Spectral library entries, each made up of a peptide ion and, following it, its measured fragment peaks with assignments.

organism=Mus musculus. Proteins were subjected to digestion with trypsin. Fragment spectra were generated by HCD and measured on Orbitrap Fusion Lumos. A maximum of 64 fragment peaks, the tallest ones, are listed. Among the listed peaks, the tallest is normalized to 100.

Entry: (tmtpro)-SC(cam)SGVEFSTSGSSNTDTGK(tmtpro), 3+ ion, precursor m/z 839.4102
102.05, 6 <immonium E>
103.34, 4
110.07, 6
110.40, 4
110.55, 4
115.05, 4
120.08, 50 <immonium F>
139.56, 5
142.18, 5
145.14, 5
164.65, 5
171.08, 11
175.12, 9
175.43, 7
178.26, 93
192.81, 6
216.10, 9 <internal-NT>
230.17, 24
232.18, 7
240.10, 6
246.13, 7
293.31, 7
305.21, 17 <whole tag>
317.17, 8
318.17, 12
323.22, 14
339.66, 11
379.12, 8
384.20, 8
388.04, 7
398.20, 18
408.54, 7
451.32, 35 <y1+>
452.59, 7
462.72, 18
491.26, 13
507.51, 8
508.34, 62 <y2+>
548.37, 16
552.28, 10 <b2+>
588.91, 7
597.32, 11
609.39, 46 <y3+>
639.31, 9 <b3+>
696.33, 67 <b4+>
706.40, 9 <y4-H2O+>
724.42, 43 <y4+>
767.40, 16 <a5+>
777.28, 14
795.40, 54 <b5+>
807.45, 14 <y5-H2O+>
825.46, 19 <y5+>
924.44, 100 <b6+>
939.51, 13 <y6+>
1011.50, 9
1026.54, 14 <y7+>
1071.51, 24 <b7+>
1096.59, 8
1158.54, 14 <b8+>
1212.63, 9
1396.64, 9
1416.36, 8
Estimated probability: 99%

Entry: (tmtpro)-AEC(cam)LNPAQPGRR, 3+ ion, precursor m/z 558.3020
112.09, 6 <immonium R-NH3>
169.10, 6 <internal-PA>
175.12, 49 <y1+>
228.13, 5 <internal-LN>
230.17, 8
243.15, 10 <y4++>
261.66, 5
274.69, 5
297.16, 11 <internal-PAQ>
305.21, 4 <whole tag>
311.18, 6 <internal-PGR>
323.23, 17
329.19, 6
333.17, 7
344.20, 6
376.25, 13 <b1+>
382.71, 9 <y7-NH3++>
391.23, 35 <y7++>
402.25, 5
425.26, 4
438.07, 4
439.74, 5 <y8-NH3++>
448.25, 7 <y8++>
451.32, 5
468.27, 30 <y4-NH3+>
485.30, 35 <y4+>
505.30, 32 <b2+>
522.26, 5
522.32, 4
541.32, 5
548.37, 12
552.63, 16 <parent-NH3+++>
574.32, 15
584.81, 12 <y10++>
596.33, 14 <y5-NH3+>
607.33, 11 <internal-PAQPGR>
613.35, 12 <y5+>
625.34, 10
637.33, 7 <a3+>
665.33, 60 <b3+>
667.37, 10 <y6-NH3+>
684.39, 6 <y6+>
721.42, 8
722.36, 10
749.38, 9
749.88, 19
750.88, 19
756.88, 18
757.38, 19
758.39, 64
758.89, 100
764.42, 38 <y7-NH3+>
772.38, 8
772.89, 8
778.41, 29 <b4+>
781.44, 28 <y7+>
864.46, 7 <a5+>
878.46, 11 <y8-NH3+>
889.43, 6
892.45, 52 <b5+>
895.49, 7 <y8+>
955.50, 5
961.52, 5
1060.54, 4 <b7+>
Estimated probability: 99%

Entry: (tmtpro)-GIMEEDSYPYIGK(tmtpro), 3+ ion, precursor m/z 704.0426
102.06, 8 <immonium E>
104.05, 4 <immonium M>
110.07, 3
120.08, 5
136.08, 68 <immonium Y>
175.12, 4
178.25, 4
178.26, 10
210.03, 8
230.17, 14
233.13, 43 <internal-YP-CO>
241.08, 15 <internal-EE-H2O>
243.13, 9
249.16, 4
259.09, 9 <internal-EE>
261.12, 45 <internal-YP>
296.09, 5
305.22, 8 <whole tag>
314.10, 4
344.09, 13
356.11, 4
362.24, 4 <b1+>
372.18, 4
374.21, 3 <internal-PYI>
388.29, 8
411.17, 4
429.18, 5
441.28, 12 <y5++>
447.32, 5 <a2+>
450.32, 6
451.32, 49 <y1+>
457.18, 13
475.32, 28 <b2+>
507.34, 5
508.34, 100 <y2+>
564.41, 18
577.84, 3
586.22, 6
606.36, 33 <b3+>
621.43, 52 <y3+>
651.37, 4
693.45, 10
707.41, 4 <a4+>
708.89, 4
735.40, 40 <b4+>
744.91, 3
784.49, 18 <y4+>
785.42, 5
822.49, 10
840.94, 4
864.45, 12 <b5+>
881.54, 46 <y5+>
914.44, 4
951.53, 5
961.46, 3 <b6-H2O+>
979.47, 29 <b6+>
1038.51, 5 <a7+>
1048.50, 48 <b7-H2O+>
1066.51, 36 <b7+>
1069.55, 3
1183.56, 5
1201.57, 13 <a8+>
1211.56, 14 <b8-H2O+>
1229.57, 14 <b8+>
Estimated probability: 99%

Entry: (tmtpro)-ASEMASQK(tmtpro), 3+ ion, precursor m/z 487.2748
101.07, 3 <immonium Q>
102.06, 2 <immonium E>
104.05, 21 <immonium M>
105.07, 4
136.08, 2
158.09, 2
159.08, 3 <internal-AS>
175.09, 1
175.12, 2
178.26, 4
181.06, 3
194.65, 2
199.07, 2 <internal-SE-H2O>
210.03, 1
216.10, 5 <internal-SQ>
217.08, 1 <internal-SE>
226.16, 2 <y1++>
230.17, 6
232.18, 2
272.11, 1
274.19, 3
281.19, 9
281.68, 7 <y2-NH3++>
290.19, 2 <y2++>
301.68, 4
305.21, 9 <whole tag>
307.19, 1
316.19, 4
323.23, 1
325.20, 3 <y3-NH3++>
330.19, 2
348.26, 2 <a1+>
376.25, 10 <b1+>
388.29, 6
403.00, 1
445.27, 5 <b2-H2O+>
450.32, 3
451.32, 64 <y1+>
463.28, 11 <b2+>
561.37, 3 <y2-H2O+>
562.35, 19 <y2-NH3+>
564.33, 10 <a3+>
574.32, 6 <b3-H2O+>
579.38, 14 <y2+>
591.33, 4
592.33, 100 <b3+>
613.36, 2
631.37, 2
648.40, 2 <y3-H2O+>
649.39, 3 <y3-NH3+>
649.87, 2
651.87, 2
666.41, 19 <y3+>
695.37, 7 <a4+>
705.36, 2 <b4-H2O+>
719.44, 2 <y4-H2O+>
720.43, 1 <y4-NH3+>
722.37, 2
723.37, 48 <b4+>
737.45, 4 <y4+>
766.41, 2 <a5+>
794.40, 13 <b5+>
863.43, 3 <b6-H2O+>
881.43, 2 <b6+>
Estimated probability: 99%

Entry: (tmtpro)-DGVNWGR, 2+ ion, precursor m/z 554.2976
105.61, 2
112.09, 3 <immonium R-NH3>
115.09, 3
120.08, 3
136.08, 4
149.13, 2
149.13, 5
149.14, 5
149.15, 13
149.16, 5
149.16, 5
149.17, 3
158.09, 7 <y1-NH3+>
159.09, 14 <immonium W>
175.12, 21 <y1+>
178.05, 3
178.26, 9
178.27, 3
215.11, 4 <y2-NH3+>
226.12, 6
230.17, 10
232.14, 4 <y2+>
267.15, 3
273.13, 4 <internal-NW-CO>
301.13, 4 <internal-NW>
305.21, 5 <whole tag>
323.23, 3
355.07, 2
384.17, 4
388.29, 4
401.19, 5 <y3-NH3+>
404.71, 2
418.22, 6 <y3+>
420.24, 15 <b1+>
451.32, 7
477.26, 7 <b2+>
498.21, 2
505.29, 3
515.24, 7 <y4-NH3+>
522.36, 3
532.26, 3 <y4+>
545.29, 3 <parent-H2O++>
548.34, 7 <a3+>
576.33, 12 <b3+>
619.41, 4
671.32, 2 <y6-NH3+>
673.39, 4
688.35, 93 <y6+>
690.37, 24 <b4+>
744.42, 3
803.38, 2
804.42, 3
848.46, 3 <a5+>
876.45, 3 <b5+>
878.42, 9
916.44, 3
932.44, 6
933.44, 13
947.45, 21
949.46, 13
950.46, 100
977.45, 3
978.46, 7
979.46, 7
Estimated probability: 99%